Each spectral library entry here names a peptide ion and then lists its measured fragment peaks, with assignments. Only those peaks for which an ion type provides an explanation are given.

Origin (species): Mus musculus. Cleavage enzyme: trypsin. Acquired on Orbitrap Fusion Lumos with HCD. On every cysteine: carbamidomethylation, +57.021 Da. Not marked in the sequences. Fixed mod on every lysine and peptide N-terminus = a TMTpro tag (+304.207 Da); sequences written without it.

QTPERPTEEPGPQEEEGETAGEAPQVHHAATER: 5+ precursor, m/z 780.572
102.055 9 E immonium
175.119 15 y1
187.072 10 int. EG
226.119 23 int. PQ
241.082 10 int. EE-H2O
258.109 10 int. QE
259.092 6 int. EE
305.215 5 intact tag
325.187 6 int. PQV
355.161 10 int. PQE
380.195 7 int. PGPQ
433.274 9 b1
458.764 6 b5^2+
476.248 11 y4
509.237 6 int. PGPQE
547.285 16 y5
573.296 39 y10^2+
608.814 15 y11^2+
622.335 26 b8^2+
684.342 38 y6
686.857 100 b9^2+
701.846 26 y13^2+
735.384 14 b10^2+
737.361 22 y14^2+
754.891 18 b11-H2O^2+
763.893 91 b11^2+
787.887 12 y15^2+
821.402 39 y7
876.450 23 b13^2+
880.920 9 y17^2+
920.470 10 y8
940.970 12 b14^2+
1005.493 15 b15^2+
1145.585 38 y10
1216.610 10 y11
Confidence in the match: fairly high